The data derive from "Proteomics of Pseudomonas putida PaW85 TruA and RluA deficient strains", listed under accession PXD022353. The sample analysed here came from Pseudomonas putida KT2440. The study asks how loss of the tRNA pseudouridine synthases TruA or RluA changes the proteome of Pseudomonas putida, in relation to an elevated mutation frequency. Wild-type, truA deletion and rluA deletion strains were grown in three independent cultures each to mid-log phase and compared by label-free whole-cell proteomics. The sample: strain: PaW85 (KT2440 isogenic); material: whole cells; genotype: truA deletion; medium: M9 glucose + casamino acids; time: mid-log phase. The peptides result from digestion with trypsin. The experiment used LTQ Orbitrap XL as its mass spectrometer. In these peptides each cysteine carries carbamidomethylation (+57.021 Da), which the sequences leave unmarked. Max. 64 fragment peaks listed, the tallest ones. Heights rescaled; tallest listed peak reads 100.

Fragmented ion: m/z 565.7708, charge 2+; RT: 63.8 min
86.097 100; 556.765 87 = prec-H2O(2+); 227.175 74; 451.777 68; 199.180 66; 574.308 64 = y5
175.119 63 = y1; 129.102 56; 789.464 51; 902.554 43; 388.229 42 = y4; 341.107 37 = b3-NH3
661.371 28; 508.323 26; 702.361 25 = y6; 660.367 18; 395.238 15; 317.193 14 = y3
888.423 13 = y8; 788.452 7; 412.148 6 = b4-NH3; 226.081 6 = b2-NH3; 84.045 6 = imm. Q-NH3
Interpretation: QNDAQWAAAR, 99%
Mods: none | Molecular formula: C47H71N17O16 | Precursor mass error: +0.5 ppm | Matched intensity: 40% | Backbone bonds with an ion: 6 of 9 | Protein match: Uncharacterized protein (PP_0509, Q88QI3) | Precursor neutral mass: 1129.527 Da